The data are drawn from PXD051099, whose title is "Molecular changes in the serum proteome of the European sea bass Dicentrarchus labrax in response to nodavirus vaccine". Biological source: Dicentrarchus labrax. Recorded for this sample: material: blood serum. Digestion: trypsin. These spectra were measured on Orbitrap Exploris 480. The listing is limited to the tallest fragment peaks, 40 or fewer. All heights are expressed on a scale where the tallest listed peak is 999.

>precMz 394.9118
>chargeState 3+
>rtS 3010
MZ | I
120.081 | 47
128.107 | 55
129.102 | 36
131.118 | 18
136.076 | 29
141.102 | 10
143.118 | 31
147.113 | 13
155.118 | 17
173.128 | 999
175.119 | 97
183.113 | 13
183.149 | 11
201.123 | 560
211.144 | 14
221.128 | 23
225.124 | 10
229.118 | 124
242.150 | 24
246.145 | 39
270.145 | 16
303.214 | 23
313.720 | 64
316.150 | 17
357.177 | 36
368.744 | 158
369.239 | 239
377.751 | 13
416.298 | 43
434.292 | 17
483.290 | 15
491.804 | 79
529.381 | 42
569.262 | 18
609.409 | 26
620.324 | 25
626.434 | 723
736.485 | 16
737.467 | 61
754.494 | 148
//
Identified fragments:
175.12: y1
303.21: y2
416.30: y3
529.38: y4
626.43: y5
313.72: y5++
754.49: y6
377.75: y6++
434.29: y7++
491.80: y8++
201.12: b2
316.15: b3
609.41: y5-NH3
737.47: y6-NH3
369.24: y6-NH3++
483.29: y8-NH3++
183.11: b2-H2O
173.13: a2
183.15: internal-PL-CO
211.14: internal-PL
229.12: internal-ID
242.15: internal-IQ
357.18: internal-DIQ
Call: SIDIQPLLKR
Est. probability: 99%
Modifications: none
Elemental formula: C53H95N15O15
Error: +0.3 ppm
Matched intensity: 86%
Backbone bonds with an ion: 8 of 9
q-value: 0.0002
Source protein: Vitellogenin domain-containing protein (pum2, A0A8C4GTF6)